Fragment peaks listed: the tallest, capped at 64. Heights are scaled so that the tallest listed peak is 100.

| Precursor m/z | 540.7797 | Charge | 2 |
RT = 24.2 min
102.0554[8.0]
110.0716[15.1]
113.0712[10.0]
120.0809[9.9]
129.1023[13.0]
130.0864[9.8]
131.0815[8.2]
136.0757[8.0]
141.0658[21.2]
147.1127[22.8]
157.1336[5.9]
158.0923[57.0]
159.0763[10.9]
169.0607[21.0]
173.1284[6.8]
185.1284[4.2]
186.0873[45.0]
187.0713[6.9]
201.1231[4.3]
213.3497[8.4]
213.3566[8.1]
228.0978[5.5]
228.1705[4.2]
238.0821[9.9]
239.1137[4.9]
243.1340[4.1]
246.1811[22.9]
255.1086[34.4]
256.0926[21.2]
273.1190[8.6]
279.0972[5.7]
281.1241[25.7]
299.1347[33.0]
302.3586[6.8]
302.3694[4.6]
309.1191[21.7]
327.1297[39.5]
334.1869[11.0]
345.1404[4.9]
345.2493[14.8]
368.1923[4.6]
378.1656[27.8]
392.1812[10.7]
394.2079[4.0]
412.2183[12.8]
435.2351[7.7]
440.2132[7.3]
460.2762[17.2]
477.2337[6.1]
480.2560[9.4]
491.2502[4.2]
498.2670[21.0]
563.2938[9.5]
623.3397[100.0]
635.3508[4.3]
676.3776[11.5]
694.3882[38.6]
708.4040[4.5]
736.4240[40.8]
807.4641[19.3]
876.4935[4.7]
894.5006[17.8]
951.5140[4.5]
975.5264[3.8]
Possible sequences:
1. EGSAIYDVVK: 0.90
Modified residues: none
Calculated mass: 1079.5499 Da
Precursor error: -4.7 ppm
Backbone bonds with an ion: 9 of 9
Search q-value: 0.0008
Measured neutral mass: 1079.545 Da
Assignments:
623.3397  y5
736.4240  y6
327.1297  b4-H2O
378.1656  YDV internal
246.1811  y2
147.1127  y1
256.0926  b3-H2O
169.0607  b2-H2O
807.4641  y7
894.5006  y8
460.2762  y4
345.2493  y3
129.1023  y1-H2O
159.0763  a2
392.1812  IYD internal
130.0864  y1-NH3
136.0757  immonium Y
102.0554  a1
440.2132  b5-H2O
187.0713  b2
477.2337  YDVV internal
157.1336  AI-CO internal
279.0972  YD internal
345.1404  b4
951.5140  y9
491.2502  IYDV internal
185.1284  AI internal
228.1705  y2-H2O

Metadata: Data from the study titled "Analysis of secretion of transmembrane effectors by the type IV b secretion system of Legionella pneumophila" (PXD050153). organism=Legionella pneumophila. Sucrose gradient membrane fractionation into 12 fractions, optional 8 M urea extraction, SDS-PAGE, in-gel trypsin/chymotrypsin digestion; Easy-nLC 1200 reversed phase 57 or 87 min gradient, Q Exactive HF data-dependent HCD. Protease for the digest: trypsin. Method used for fragmentation: HCD.